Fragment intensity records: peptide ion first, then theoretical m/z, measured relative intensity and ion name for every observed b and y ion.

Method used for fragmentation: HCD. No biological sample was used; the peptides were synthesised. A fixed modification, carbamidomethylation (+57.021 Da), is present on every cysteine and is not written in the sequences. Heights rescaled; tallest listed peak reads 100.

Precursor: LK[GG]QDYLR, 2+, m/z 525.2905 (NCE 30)
<peaks>
Mz: 175.1190 intensity: 11 label: y1;
Mz: 288.2030 intensity: 5 label: y2;
Mz: 356.2292 intensity: 9 label: b2;
Mz: 451.2664 intensity: 15 label: y3;
Mz: 468.7485 intensity: 33 label: y6^2;
Mz: 484.2878 intensity: 5 label: b3;
Mz: 566.2933 intensity: 21 label: y4;
Mz: 599.3148 intensity: 2 label: b4;
Mz: 694.3519 intensity: 100 label: y5;
Mz: 762.3781 intensity: 2 label: b5;
Mz: 875.4622 intensity: 1 label: b6;
Mz: 936.4897 intensity: 18 label: y6
</peaks>

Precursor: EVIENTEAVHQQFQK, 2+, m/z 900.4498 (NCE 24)
<peaks>
Mz: 229.1183 intensity: 33 label: b2;
Mz: 665.3309 intensity: 33 label: y11^2;
Mz: 678.3569 intensity: 33 label: y5;
Mz: 729.8522 intensity: 67 label: y12^2;
Mz: 786.3943 intensity: 100 label: y13^2;
Mz: 815.4158 intensity: 100 label: y6;
Mz: 914.4843 intensity: 33 label: y7;
Mz: 985.5214 intensity: 67 label: y8;
Mz: 1329.6545 intensity: 33 label: y11
</peaks>

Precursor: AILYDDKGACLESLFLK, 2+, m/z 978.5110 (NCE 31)
<peaks>
Mz: 147.1128 intensity: 47 label: y1;
Mz: 185.1284 intensity: 100 label: b2;
Mz: 260.1969 intensity: 46 label: y2;
Mz: 298.2125 intensity: 81 label: b3;
Mz: 407.2653 intensity: 51 label: y3;
Mz: 607.3813 intensity: 30 label: y5;
Mz: 633.3497 intensity: 8 label: y11^2;
Mz: 690.8632 intensity: 7 label: y12^2;
Mz: 736.4240 intensity: 19 label: y6;
Mz: 748.3767 intensity: 7 label: y13^2;
Mz: 829.9084 intensity: 26 label: y14^2;
Mz: 886.4504 intensity: 30 label: y15^2;
Mz: 947.4833 intensity: 11 label: b9;
Mz: 1009.5387 intensity: 11 label: y8;
Mz: 1080.5758 intensity: 20 label: y9;
Mz: 1107.5139 intensity: 9 label: b10;
Mz: 1137.5973 intensity: 68 label: y10;
Mz: 1265.6923 intensity: 22 label: y11;
Mz: 1380.7191 intensity: 12 label: y12;
Mz: 1495.7461 intensity: 12 label: y13;
Mz: 1658.8094 intensity: 11 label: y14
</peaks>

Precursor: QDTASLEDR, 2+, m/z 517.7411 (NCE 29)
<peaks>
Mz: 175.1190 intensity: 16 label: y1;
Mz: 244.0928 intensity: 17 label: b2;
Mz: 290.1459 intensity: 21 label: y2;
Mz: 345.1405 intensity: 6 label: b3;
Mz: 345.6745 intensity: 2 label: y6^2;
Mz: 396.1983 intensity: 1 label: y7^2;
Mz: 419.1885 intensity: 33 label: y3;
Mz: 532.2725 intensity: 37 label: y4;
Mz: 619.3046 intensity: 100 label: y5;
Mz: 690.3417 intensity: 35 label: y6;
Mz: 791.3893 intensity: 47 label: y7;
Mz: 906.4163 intensity: 15 label: y8
</peaks>

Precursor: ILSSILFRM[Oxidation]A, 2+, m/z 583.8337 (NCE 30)
<peaks>
Mz: 227.1754 intensity: 47 label: b2;
Mz: 237.0903 intensity: 3 label: y2;
Mz: 314.2074 intensity: 9 label: b3;
Mz: 393.1915 intensity: 8 label: y3;
Mz: 401.2395 intensity: 9 label: b4;
Mz: 514.3235 intensity: 4 label: b5;
Mz: 527.2917 intensity: 2 label: y9^2;
Mz: 540.2599 intensity: 28 label: y4;
Mz: 653.3439 intensity: 44 label: y5;
Mz: 766.4280 intensity: 14 label: y6;
Mz: 853.4600 intensity: 19 label: y7;
Mz: 930.5771 intensity: 3 label: b8;
Mz: 940.4921 intensity: 100 label: y8;
Mz: 1053.5762 intensity: 12 label: y9
</peaks>

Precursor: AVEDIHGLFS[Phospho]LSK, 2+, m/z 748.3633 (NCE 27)
<peaks>
Mz: 147.1128 intensity: 41 label: y1;
Mz: 171.1128 intensity: 68 label: b2;
Mz: 234.1448 intensity: 55 label: y2;
Mz: 300.1554 intensity: 18 label: b3;
Mz: 347.2289 intensity: 16 label: y3;
Mz: 415.1823 intensity: 94 label: b4;
Mz: 514.2272 intensity: 21 label: y4;
Mz: 528.2664 intensity: 44 label: b5;
Mz: 541.2757 intensity: 19 label: y9^2;
Mz: 598.7892 intensity: 20 label: y10^2;
Mz: 663.3105 intensity: 37 label: y11^2;
Mz: 665.3253 intensity: 100 label: b6;
Mz: 712.8447 intensity: 14 label: y12^2;
Mz: 722.3468 intensity: 21 label: b7;
Mz: 774.3798 intensity: 12 label: y6;
Mz: 831.4012 intensity: 78 label: y7;
Mz: 835.4308 intensity: 44 label: b8;
Mz: 968.4601 intensity: 68 label: y8;
Mz: 982.4993 intensity: 29 label: b9;
Mz: 1081.5442 intensity: 14 label: y9;
Mz: 1196.5712 intensity: 17 label: y10;
Mz: 1325.6138 intensity: 14 label: y11
</peaks>